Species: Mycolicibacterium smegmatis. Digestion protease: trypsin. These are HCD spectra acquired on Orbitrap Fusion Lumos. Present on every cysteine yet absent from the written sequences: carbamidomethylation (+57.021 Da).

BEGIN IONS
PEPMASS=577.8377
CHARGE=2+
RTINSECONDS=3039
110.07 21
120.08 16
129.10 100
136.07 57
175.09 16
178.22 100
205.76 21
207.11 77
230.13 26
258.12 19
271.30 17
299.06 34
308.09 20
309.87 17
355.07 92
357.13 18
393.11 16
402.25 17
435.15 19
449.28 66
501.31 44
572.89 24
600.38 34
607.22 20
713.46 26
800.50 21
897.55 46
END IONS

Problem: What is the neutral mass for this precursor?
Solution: First m/z − 1.00728, then × 2: 1153.661 Da.

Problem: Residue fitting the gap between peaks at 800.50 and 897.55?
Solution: The interval measures 97.05 and matches proline (P), residue mass 97.05.

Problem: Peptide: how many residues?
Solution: Residues: 11.

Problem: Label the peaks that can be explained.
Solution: 230.13 a2+, 258.12 b2+, 402.25 y4+, 449.28 y9++, 501.31 y5+, 600.38 y6+, 713.46 y7+, 800.50 y8+, 897.55 y9+

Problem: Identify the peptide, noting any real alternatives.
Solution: WAPSIVVGLGR (confidence 0.99)

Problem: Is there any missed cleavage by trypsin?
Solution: No missed cleavages.

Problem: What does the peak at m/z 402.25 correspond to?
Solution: You are looking at y4+ at m/z 402.25, which corresponds to the last 4 residues (GLGR), charge 1+.

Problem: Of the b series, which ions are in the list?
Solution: b2.

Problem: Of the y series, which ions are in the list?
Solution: y4, y5, y6, y7, y8 and y9.